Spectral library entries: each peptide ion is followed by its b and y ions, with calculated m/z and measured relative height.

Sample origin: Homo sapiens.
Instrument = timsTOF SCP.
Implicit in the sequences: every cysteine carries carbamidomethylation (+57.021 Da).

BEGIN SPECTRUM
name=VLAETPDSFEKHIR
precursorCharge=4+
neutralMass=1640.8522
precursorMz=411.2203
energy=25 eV
No.  m/z  Relative (%)  Ion
1  288.203  45  y2
2  341.703  100  y5 2+
3  415.238  66  y6 2+
4  425.262  47  y3
5  458.754  46  y7 2+
6  553.357  28  y4
7  564.793  64  y9 2+
8  609.306  46  b11 2+
9  682.399  50  y5
END SPECTRUM

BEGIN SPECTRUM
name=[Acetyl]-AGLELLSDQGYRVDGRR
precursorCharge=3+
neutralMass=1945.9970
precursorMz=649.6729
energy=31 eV
No.  m/z  Relative (%)  Ion
1  284.160  68  b3
2  388.242  17  y3
3  413.203  72  b4
4  489.765  34  y8 2+
5  503.268  40  y4
6  526.287  22  b5
7  553.794  85  y9 2+
8  602.337  19  y5
9  611.308  55  y10 2+
10  639.371  22  b6
11  654.824  100  y11 2+
12  673.341  26  b12 2+
13  711.366  47  y12 2+
14  767.908  58  y13 2+
15  832.429  24  y14 2+
16  886.950  30  b16 2+
17  888.971  25  y15 2+
18  917.482  40  y16 2+
19  1026.510  19  b10
END SPECTRUM

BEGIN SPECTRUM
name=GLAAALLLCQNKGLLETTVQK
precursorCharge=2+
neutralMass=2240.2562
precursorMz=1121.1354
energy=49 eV
No.  m/z  Relative (%)  Ion
1  275.171  37  y2
2  313.187  95  b4
3  374.240  100  y3
4  384.224  21  b5
5  475.287  56  y4
6  497.308  39  b6
7  576.335  19  y5
8  610.392  20  b7
9  705.378  28  y6
10  723.476  10  b8
11  818.462  30  y7
12  883.507  19  b9
END SPECTRUM

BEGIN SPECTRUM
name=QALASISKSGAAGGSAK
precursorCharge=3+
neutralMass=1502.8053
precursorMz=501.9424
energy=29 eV
No.  m/z  Relative (%)  Ion
1  313.187  76  b3
2  400.237  67  b8 2+
3  417.227  17  y10 2+
4  419.225  97  y5
5  443.753  8  b9 2+
6  460.743  56  y11 2+
7  472.264  8  b10 2+
8  490.262  15  y6
9  517.285  66  y12 2+
10  560.801  100  y13 2+
11  561.299  21  y7
12  596.320  92  y14 2+
13  600.323  39  b14 2+
14  618.321  86  y8
15  652.862  62  y15 2+
16  671.372  40  b7
17  705.353  92  y9
18  833.448  41  y10
19  920.480  28  y11
20  1033.564  35  y12
21  1120.596  17  y13
END SPECTRUM

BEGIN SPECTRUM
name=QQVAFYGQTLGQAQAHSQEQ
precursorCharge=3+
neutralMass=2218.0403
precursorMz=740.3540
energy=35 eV
No.  m/z  Relative (%)  Ion
1  257.124  81  b2
2  350.156  51  y6 2+
3  356.193  81  b3
4  404.178  13  y3
5  427.230  81  b4
6  491.210  46  y4
7  542.244  58  y10 2+
8  574.298  100  b5
9  628.269  76  y5
10  649.310  58  y12 2+
11  699.306  90  y6
12  741.850  27  y14 2+
13  794.383  53  b7
14  827.364  12  y7
15  898.401  69  y8
16  922.442  53  b8
17  1036.993  55  b19 2+
18  1083.481  29  y10
19  1196.565  71  y11
END SPECTRUM